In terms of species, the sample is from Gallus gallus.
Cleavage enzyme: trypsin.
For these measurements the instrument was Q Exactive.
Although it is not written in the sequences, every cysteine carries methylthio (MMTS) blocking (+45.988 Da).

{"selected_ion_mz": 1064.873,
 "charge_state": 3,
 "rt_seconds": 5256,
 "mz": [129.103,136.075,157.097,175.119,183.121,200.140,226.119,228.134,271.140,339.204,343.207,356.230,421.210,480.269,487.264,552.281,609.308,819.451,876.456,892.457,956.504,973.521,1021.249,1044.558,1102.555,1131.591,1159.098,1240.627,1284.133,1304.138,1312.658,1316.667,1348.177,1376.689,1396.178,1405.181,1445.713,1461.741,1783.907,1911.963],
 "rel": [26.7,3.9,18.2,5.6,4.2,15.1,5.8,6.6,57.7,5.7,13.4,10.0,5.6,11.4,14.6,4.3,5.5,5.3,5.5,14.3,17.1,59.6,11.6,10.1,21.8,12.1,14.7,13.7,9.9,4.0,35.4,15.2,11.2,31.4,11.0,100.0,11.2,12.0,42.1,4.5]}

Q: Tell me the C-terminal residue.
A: That is arginine (R).

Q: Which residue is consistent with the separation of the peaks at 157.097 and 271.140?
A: gap=114.043; residue=asparagine (N); residue mass=114.043

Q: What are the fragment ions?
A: 129.103: a2, 136.075: immonium Y, 157.097: b2, 175.119: y1, 200.140: internal NI-28, 226.119: internal PQ, 228.134: internal NI, 271.140: b3, 339.204: internal PQI, 343.207: y3, 421.210: internal YEK, 480.269: y4, 487.264: y9^2+, 552.281: b7-17, 609.308: y5, 819.451: y7, 892.457: y17^2+, 956.504: y18^2+, 973.521: y9, 1044.558: y10, 1102.555: y20^2+, 1131.591: y11, 1240.627: y22^2+, 1304.138: y24-17^2+, 1312.658: y24^2+, 1316.667: y13, 1348.177: y25^2+, 1376.689: y26^2+, 1445.713: y14, 1461.741: y28^2+, 1783.907: y17

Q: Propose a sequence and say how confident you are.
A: GVNIGGAGSYIYEKPQIEGQSAPGPIEHPAR (confident)